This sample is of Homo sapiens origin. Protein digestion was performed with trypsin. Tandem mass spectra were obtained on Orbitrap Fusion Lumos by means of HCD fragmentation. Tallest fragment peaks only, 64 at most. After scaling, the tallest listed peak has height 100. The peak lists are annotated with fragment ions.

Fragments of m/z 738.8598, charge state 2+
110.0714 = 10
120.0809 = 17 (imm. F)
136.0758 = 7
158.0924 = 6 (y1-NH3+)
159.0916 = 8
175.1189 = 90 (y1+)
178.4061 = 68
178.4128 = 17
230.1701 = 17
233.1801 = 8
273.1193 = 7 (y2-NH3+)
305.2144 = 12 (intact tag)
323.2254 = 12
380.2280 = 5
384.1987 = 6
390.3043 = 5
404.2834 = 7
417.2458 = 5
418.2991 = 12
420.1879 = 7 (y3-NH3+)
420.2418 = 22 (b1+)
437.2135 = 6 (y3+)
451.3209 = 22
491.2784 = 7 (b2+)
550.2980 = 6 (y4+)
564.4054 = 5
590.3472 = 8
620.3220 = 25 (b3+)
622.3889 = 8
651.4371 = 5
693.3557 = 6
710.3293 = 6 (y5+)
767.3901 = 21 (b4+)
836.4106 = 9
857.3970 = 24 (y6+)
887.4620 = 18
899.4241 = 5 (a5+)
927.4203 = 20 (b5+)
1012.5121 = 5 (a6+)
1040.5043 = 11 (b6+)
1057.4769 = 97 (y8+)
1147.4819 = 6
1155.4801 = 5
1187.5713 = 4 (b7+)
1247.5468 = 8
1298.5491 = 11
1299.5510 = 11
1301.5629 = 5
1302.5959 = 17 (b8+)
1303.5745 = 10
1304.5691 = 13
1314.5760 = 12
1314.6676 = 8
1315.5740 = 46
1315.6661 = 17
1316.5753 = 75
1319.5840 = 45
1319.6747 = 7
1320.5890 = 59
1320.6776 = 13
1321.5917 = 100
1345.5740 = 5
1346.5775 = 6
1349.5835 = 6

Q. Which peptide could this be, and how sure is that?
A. (+304.21)-DAEFC(+57.02)LFDR
Conf.: high, 99%
Also possible: -